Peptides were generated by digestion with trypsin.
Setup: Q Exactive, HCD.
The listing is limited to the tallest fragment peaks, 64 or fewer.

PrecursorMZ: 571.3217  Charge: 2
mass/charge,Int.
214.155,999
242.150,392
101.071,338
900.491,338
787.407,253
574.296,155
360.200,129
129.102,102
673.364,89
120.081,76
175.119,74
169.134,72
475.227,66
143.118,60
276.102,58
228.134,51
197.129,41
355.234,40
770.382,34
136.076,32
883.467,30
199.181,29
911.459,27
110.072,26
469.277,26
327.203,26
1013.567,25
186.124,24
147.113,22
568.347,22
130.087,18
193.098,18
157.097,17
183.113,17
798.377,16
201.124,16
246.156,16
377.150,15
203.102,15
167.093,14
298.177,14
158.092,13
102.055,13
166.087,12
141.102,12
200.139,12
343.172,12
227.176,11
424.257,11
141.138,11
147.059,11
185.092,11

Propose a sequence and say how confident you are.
{"(cam)-ALLNVVDNAR": "fairly confident"}

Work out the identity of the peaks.
mz,ion
101.071,a1
158.092,y1-NH3
175.119,y1
199.181,internal LL-CO
200.139,internal LN-CO
214.155,a2
227.176,internal LL
228.134,internal LN
242.150,b2
246.156,y2
327.203,internal LNV
343.172,y3-NH3
355.234,b3
360.200,y3
469.277,b4
475.227,y4
568.347,b5
574.296,y5
673.364,y6
770.382,y7-NH3
787.407,y7
883.467,y8-NH3
900.491,y8
1013.567,y9

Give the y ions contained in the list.
y1, y2, y3, y4, y5, y6, y7, y8 and y9.

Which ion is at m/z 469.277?
m/z 469.277 is identified as b4, representing the first 4 residues (ALLN), charge 1+.

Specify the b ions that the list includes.
b2, b3, b4 and b5.

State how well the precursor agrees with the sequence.
With a calculated m/z of 571.3198, the error comes to +3.3 ppm.